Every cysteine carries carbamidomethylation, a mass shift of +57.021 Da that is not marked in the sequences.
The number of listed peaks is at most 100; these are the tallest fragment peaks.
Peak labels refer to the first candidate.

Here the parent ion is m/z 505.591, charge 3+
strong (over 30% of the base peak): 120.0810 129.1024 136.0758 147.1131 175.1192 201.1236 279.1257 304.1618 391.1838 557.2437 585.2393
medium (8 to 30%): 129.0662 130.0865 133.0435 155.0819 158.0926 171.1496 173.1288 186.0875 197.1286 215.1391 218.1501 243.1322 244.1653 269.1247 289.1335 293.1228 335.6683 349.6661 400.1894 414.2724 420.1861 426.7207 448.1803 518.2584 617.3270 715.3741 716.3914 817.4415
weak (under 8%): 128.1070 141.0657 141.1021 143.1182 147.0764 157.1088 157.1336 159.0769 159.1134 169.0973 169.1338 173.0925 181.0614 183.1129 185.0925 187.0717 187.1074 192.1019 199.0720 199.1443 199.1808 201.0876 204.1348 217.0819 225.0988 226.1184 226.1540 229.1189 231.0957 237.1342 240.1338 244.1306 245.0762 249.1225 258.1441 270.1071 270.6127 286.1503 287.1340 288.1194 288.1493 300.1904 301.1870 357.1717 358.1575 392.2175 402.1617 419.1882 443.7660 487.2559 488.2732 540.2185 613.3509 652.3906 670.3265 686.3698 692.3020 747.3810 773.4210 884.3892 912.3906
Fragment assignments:
  175.1192 y(1)
  304.1618 y(2)
  419.1882 y(3)
  518.2584 y(4)
  617.3270 y(5)
  716.3914 y(6)
  817.4415 y(7)
  288.1493 b(2)
  448.1803 b(3)
  585.2393 b(4)
  293.1228 b(4)^2+
  349.6661 b(5)^2+
  400.1894 b(6)^2+
  157.1088 y(1)-H2O
  158.0926 y(1)-NH3
  286.1503 y(2)-H2O
  287.1340 y(2)-NH3
  402.1617 y(3)-NH3
  391.1838 b(6)-H2O^2+
  420.1861 a(3)
  557.2437 a(4)
  300.1904 int. TVV
  133.0435 immonium C(cam)
Proposed sequence: RMCHITVVVDER
Confidence: confident
Molecular formula: C62H107N21O19S2
Theoretical neutral mass: 1513.7494 Da
Backbone bonds with an ion: 10 of 11
Protein match: Large ribosomal subunit protein uL22 (rplV, Q73PM7)
Taxon: Treponema denticola
Stretches of unproven order: R1-M2

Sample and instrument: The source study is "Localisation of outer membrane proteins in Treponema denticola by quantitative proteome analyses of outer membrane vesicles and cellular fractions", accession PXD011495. The sample is from Treponema denticola ATCC 35405. Recorded for this sample: strain: ATCC 35405. Protein digestion was performed with trypsin. Acquired on Q Exactive with HCD.